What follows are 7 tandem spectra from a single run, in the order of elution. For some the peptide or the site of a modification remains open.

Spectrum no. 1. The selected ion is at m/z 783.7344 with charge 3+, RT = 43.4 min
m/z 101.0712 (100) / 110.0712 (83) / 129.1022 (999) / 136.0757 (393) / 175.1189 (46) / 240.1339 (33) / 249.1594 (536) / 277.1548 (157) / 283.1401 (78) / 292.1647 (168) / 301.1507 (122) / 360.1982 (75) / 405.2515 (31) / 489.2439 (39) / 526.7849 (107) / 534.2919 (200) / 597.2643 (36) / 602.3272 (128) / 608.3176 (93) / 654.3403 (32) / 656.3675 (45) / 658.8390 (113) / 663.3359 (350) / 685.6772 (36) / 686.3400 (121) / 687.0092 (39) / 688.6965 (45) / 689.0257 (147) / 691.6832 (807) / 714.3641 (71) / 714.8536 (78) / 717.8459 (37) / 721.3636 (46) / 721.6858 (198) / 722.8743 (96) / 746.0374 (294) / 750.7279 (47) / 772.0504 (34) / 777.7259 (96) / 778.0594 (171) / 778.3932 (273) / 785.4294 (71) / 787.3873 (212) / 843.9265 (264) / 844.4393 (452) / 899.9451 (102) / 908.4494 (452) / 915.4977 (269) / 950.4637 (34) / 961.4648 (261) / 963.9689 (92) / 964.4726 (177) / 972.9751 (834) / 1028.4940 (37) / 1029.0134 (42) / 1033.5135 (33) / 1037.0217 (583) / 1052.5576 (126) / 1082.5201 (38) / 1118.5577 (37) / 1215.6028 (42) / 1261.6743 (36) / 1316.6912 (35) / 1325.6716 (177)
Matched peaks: y9 (1052.5576), y9++ (526.7849), y10++ (608.3176), y11 (1316.6912), y11++ (658.8390), y12++ (722.8743), y13++ (787.3873), y14++ (843.9265), y15++ (908.4494), y16++ (972.9751), y17++ (1037.0217), y17+++ (691.6832), y18++ (1118.5577), y18+++ (746.0374), b2 (277.1548), b3 (405.2515), b4 (534.2919), b5 (663.3359), b8 (1033.5135), b11++ (717.8459), y12-NH3++ (714.3641), y13-H2O++ (778.3932), y15-NH3++ (899.9451), y16-H2O++ (963.9689), y16-NH3++ (964.4726), y17-NH3++ (1028.4940), a2 (249.1594), p-H2O+++ (777.7259), p-NH3+++ (778.0594), internal YK (292.1647), immonium Q (101.0712), immonium H (110.0712), immonium Y (136.0757)
Proposed sequence: LYKEELEQTYHAKLEN(deam)ARL
Assignment confidence: probable, 90%
PTMs: deamidation on N16
Error: -8.4 ppm
Backbone bonds with an ion: 11 of 18

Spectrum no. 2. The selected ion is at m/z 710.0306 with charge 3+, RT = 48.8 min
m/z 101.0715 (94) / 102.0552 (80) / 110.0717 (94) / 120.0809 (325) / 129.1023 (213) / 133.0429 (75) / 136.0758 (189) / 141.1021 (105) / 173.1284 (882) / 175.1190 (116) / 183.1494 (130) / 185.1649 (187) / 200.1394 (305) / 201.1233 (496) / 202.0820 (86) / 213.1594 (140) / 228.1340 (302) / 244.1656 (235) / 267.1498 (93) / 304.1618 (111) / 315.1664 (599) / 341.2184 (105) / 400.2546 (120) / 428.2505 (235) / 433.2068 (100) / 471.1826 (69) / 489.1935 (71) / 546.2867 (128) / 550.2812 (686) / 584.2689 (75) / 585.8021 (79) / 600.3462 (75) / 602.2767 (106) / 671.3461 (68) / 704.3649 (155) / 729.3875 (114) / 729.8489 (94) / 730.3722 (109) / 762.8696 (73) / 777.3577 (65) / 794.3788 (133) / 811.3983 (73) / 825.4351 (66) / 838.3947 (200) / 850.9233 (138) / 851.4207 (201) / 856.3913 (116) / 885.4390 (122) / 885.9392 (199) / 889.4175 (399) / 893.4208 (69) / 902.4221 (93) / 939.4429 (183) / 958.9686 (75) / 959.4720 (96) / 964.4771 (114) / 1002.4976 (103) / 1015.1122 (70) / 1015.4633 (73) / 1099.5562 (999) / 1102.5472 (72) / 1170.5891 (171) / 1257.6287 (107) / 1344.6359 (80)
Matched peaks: y9 (1099.5562), y9++ (550.2812), y10 (1170.5891), y10++ (585.8021), y11 (1257.6287), y13++ (729.8489), y14++ (794.3788), y15++ (850.9233), y17++ (964.4771), b2 (201.1233), b3 (315.1664), b4 (428.2505), a2 (173.1284), a4 (400.2546), p-NH3+++ (704.3649), immonium E (102.0552), immonium C(cam) (133.0429), y15++ iso1 (851.4207)
Proposed sequence: SLNIIENSSAPIC(cam)EN(deam)KPKI
Assignment confidence: probable, 90%
PTMs: carbamidomethylation on C13 and deamidation on N15
Error: -8.5 ppm
Backbone bonds with an ion: 8 of 18

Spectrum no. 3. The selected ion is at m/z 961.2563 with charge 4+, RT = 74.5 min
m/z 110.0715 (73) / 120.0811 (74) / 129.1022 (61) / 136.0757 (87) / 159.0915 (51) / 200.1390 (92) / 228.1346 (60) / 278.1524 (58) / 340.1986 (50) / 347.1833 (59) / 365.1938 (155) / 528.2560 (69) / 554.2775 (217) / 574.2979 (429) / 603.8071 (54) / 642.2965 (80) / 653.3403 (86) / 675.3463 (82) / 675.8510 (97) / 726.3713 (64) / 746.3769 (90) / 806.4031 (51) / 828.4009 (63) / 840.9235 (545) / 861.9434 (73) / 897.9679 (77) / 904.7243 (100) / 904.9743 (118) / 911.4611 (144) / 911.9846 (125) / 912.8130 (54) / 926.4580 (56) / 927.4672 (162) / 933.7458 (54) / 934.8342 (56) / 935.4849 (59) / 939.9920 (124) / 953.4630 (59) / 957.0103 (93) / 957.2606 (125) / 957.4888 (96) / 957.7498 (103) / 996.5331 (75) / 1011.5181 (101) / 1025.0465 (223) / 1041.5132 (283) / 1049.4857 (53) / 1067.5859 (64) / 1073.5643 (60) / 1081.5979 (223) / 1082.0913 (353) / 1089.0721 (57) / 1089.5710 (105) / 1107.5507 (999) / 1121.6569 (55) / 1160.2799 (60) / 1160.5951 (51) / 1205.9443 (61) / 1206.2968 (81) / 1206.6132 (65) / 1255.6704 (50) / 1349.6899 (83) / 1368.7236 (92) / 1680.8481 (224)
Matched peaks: y12 (1349.6899), y12++ (675.3463), y15 (1680.8481), y15++ (840.9235), y21++ (1089.0721), y31+++ (1067.5859), b2 (228.1346), b3 (365.1938), b4 (528.2560), b5 (642.2965), b7 (828.4009), b8 (927.4672), b9 (1041.5132), b13++ (726.3713), b16++ (861.9434), b18++ (939.9920), b19++ (996.5331), b20++ (1025.0465), b21++ (1081.5979), y5-H2O (574.2979), b3-H2O (347.1833), a2 (200.1390), p-NH3++++ (957.0103), internal PNK (340.1986), immonium H (110.0715), immonium F (120.0811), immonium Y (136.0757), y12++ iso1 (675.8510), p-NH3++++ iso1 (957.2606), b21++ iso1 (1082.0913), y21++ iso1 (1089.5710)
Proposed sequence: NIHYNSVVNPNKATIGVGLGLPSFKPGFAEQSLMKN
Assignment confidence: probable, 90%
PTMs: none
Error: -0.6 ppm
Backbone bonds with an ion: 15 of 35

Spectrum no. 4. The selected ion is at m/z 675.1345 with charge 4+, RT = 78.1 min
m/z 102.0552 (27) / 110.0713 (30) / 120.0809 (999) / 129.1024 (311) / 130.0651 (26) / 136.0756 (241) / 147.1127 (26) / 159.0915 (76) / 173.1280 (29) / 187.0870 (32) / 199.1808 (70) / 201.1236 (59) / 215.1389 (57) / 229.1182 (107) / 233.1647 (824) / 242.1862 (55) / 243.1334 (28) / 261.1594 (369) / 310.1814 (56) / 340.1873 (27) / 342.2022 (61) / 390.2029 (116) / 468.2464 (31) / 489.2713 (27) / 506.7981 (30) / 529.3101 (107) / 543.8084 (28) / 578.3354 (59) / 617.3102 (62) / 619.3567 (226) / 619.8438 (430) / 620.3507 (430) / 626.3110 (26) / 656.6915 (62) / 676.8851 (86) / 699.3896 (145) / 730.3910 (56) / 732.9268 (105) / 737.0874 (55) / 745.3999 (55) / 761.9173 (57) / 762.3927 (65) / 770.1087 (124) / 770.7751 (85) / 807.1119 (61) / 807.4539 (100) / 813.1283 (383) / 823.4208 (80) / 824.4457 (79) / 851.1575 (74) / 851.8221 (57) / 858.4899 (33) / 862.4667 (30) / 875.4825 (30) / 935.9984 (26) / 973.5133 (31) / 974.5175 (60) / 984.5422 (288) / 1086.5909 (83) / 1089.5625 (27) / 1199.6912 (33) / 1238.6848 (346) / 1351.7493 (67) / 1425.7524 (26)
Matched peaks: y8++ (506.7981), y10 (1238.6848), y10++ (619.8438), y12++ (732.9268), y14++ (862.4667), y15++ (935.9984), y16++ (984.5422), y16+++ (656.6915), y17+++ (699.3896), y18+++ (737.0874), y19+++ (770.1087), y20+++ (813.1283), b2 (261.1594), b3 (390.2029), b4 (489.2713), a2 (233.1647), internal LE-CO (215.1389), internal LE (243.1334), internal PFC(cam)VIL (730.3910), immonium E (102.0552), immonium F (120.0809), y10++ iso1 (620.3507)
Proposed sequence: FLEVIKPFC(cam)VILPEIQ(deam)KPERKI
Assignment confidence: uncertain, 60%

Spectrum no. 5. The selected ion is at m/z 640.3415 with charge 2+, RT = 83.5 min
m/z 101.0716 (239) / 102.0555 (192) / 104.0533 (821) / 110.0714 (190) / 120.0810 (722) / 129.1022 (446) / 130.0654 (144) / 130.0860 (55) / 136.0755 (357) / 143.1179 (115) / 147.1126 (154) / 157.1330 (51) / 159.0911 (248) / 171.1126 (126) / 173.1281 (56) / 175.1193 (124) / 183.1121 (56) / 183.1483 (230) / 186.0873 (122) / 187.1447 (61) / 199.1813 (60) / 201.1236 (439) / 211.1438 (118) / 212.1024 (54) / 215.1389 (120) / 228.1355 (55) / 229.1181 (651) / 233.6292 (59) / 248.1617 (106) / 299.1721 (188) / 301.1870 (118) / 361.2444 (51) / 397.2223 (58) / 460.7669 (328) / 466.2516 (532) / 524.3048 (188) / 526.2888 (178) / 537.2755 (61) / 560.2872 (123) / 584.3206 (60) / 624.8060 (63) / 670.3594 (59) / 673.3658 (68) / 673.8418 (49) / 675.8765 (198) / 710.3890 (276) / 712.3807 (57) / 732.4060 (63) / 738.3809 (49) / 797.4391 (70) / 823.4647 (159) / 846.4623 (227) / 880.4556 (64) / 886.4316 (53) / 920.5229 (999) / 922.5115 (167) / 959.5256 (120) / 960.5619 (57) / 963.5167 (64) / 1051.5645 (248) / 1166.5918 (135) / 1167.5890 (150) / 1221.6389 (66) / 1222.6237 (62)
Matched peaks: y1 (147.1126), y2 (248.1617), y3 (361.2444), y4 (524.3048), y5 (710.3890), y6 (823.4647), y7 (920.5229), y7++ (460.7669), y8 (1051.5645), y8++ (526.2888), y9 (1166.5918), b2 (229.1181), y1-H2O (129.1022), y1-NH3 (130.0860), a2 (201.1236), internal PL-CO (183.1483), internal LT-CO (187.1447), internal PL (211.1438), internal LT (215.1389), internal PLW (397.2223), internal PLWY (560.2872), internal PLWYL (673.3658), immonium M (104.0533), immonium Y (136.0755), immonium W (159.0911), y9 iso1 (1167.5890)
Proposed sequence: LDMPLWYLTK
Assignment confidence: secure, 99%
PTMs: none
Error: +0.2 ppm
Backbone bonds with an ion: 9 of 9

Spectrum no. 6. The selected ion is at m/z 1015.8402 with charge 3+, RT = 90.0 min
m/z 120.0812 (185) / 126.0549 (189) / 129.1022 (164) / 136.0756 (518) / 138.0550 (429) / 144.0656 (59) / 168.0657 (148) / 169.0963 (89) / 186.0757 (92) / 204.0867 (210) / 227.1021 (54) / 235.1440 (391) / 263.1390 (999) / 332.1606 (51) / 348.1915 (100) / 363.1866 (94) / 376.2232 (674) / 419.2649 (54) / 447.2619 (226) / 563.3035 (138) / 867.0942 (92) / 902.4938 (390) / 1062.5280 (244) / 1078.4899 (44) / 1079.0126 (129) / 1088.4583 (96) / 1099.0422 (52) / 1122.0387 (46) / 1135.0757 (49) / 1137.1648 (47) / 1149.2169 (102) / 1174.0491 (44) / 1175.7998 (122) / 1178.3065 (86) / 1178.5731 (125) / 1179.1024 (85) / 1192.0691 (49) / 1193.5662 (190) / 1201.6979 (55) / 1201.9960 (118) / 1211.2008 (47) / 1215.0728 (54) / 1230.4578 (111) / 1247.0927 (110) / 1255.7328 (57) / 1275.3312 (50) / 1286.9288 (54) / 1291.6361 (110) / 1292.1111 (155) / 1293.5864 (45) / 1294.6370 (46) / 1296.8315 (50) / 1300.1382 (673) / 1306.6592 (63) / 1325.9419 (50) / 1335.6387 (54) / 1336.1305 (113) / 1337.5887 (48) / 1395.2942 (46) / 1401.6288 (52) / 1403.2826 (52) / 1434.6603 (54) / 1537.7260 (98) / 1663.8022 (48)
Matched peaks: y8 (902.4938), y9 (1062.5280), y10 (1193.5662), y11 (1306.6592), y22++ (1300.1382), y23++ (1335.6387), b2 (263.1390), b3 (376.2232), b4 (447.2619), y22-NH3++ (1291.6361), a2 (235.1440), a4 (419.2649), internal AP (169.0963), internal PFS (332.1606), internal YLA (348.1915), immonium F (120.0812), immonium Y (136.0756), y23++ iso1 (1336.1305)
Proposed sequence: VYLAPFSLSNYQLDQLMC(cam)PKSLSEKN
Assignment confidence: probable, 90%
PTMs: carbamidomethylation on C18
Error: +0.0 ppm
Backbone bonds with an ion: 7 of 25

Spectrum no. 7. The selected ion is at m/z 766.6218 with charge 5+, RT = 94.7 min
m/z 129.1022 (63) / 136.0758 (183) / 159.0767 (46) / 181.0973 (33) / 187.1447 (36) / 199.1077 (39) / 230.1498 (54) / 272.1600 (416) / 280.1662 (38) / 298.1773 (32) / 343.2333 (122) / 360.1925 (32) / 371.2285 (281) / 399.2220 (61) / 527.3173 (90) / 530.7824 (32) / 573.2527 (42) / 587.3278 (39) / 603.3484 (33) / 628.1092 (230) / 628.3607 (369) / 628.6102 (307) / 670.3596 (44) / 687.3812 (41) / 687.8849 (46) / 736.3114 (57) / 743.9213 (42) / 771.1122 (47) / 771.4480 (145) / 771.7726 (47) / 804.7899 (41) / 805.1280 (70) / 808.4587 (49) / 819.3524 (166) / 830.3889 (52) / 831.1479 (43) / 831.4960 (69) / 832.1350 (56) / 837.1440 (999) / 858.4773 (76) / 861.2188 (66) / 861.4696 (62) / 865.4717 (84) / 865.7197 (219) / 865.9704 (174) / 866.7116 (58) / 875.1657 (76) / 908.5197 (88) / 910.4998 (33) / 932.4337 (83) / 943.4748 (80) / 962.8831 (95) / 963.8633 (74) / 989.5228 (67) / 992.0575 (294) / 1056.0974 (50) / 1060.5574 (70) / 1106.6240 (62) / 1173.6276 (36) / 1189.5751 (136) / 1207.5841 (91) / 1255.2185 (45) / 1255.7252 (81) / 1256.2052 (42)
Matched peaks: y18++ (992.0575), y19++ (1056.0974), y20++ (1106.6240), y21+++ (771.1122), y22+++ (804.7899), y23++ (1255.2185), y23+++ (837.1440), y25+++ (908.5197), y26+++ (962.8831), b2 (159.0767), b3 (272.1600), b4 (371.2285), b7 (670.3596), b8 (830.3889), b9 (943.4748), b11 (1207.5841), b11-H2O (1189.5751), a4 (343.2333), internal PT-H2O (181.0973), internal PT (199.1077), internal TK (230.1498), internal PTV-H2O (280.1662), internal PTV (298.1773), internal PTVT (399.2220), internal PTVTK (527.3173), internal PMAC(cam)L (573.2527), internal PMAC(cam)LY (736.3114), immonium Y (136.0758), y22+++ iso1 (805.1280), y23++ iso1 (1255.7252)
Proposed sequence: TGLVPMAC(cam)LYTIPTVTKPSAQ(deam)LLSLLAMSPEKRKL
Assignment confidence: probable, 90%
PTMs: carbamidomethylation on C8 and deamidation on Q21
Error: -6.3 ppm
Backbone bonds with an ion: 14 of 34

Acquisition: The sample was sourced from Homo sapiens. The data were collected using HCD fragmentation.